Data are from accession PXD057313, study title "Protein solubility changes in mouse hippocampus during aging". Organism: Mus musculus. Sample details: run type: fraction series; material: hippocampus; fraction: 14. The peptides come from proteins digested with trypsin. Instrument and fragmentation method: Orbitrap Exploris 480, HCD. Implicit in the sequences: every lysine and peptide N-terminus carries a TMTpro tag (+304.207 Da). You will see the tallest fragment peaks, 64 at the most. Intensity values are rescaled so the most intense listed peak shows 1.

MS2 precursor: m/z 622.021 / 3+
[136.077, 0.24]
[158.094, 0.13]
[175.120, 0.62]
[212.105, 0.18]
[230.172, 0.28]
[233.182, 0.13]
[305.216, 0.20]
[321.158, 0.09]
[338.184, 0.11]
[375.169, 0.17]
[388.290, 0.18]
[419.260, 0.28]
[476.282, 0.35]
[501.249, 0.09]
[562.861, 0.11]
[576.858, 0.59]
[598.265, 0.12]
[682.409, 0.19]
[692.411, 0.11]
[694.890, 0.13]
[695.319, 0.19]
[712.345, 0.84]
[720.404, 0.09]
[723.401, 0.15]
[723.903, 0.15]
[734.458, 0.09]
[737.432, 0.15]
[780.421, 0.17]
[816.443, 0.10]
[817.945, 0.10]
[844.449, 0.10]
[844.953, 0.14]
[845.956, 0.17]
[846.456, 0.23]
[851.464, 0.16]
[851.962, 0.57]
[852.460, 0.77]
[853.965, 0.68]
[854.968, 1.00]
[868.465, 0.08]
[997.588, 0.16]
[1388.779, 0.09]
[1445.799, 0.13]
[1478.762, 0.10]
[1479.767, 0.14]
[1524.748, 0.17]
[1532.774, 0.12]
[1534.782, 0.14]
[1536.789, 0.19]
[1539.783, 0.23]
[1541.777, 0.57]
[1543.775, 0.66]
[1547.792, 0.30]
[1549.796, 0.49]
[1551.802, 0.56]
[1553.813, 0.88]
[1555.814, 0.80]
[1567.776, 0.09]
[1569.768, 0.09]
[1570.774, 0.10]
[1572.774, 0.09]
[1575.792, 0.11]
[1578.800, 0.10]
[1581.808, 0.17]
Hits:
* NGPFKPNYYR (prob. 99%)
Elemental formula: C75[13C]14H132N18[15N]4O21
Theoretical neutral mass: 1863.0288 Da
Share of listed intensity explained: 31%
Observed mass: 1863.041 Da
Order taken from the database: P3-F4, P6-N7
Explained peaks: y1 +R = 175.120 | y2 +Y = 338.184 | y3 +Y = 501.249 | y5 +PN = 712.345 | y8 +PFK = 1388.779 | y8 2+ = 694.890 | y9 +G = 1445.799 | y9 2+ = 723.401 | b1 +N = 419.260 | b2 +G = 476.282 | b4 +PF = 720.404 | b5 2+ +K = 576.858 | b7 2+ +PN = 682.409 | y1-NH3 = 158.094 | y2-NH3 = 321.158 | y4-NH3 = 598.265 | y5-NH3 = 695.319 | a4 = 692.411 | int. PNY = 375.169 | int. GPFK = 734.458 | imm Y = 136.077 | whole tag = 305.216 | y9 2+ 13C = 723.903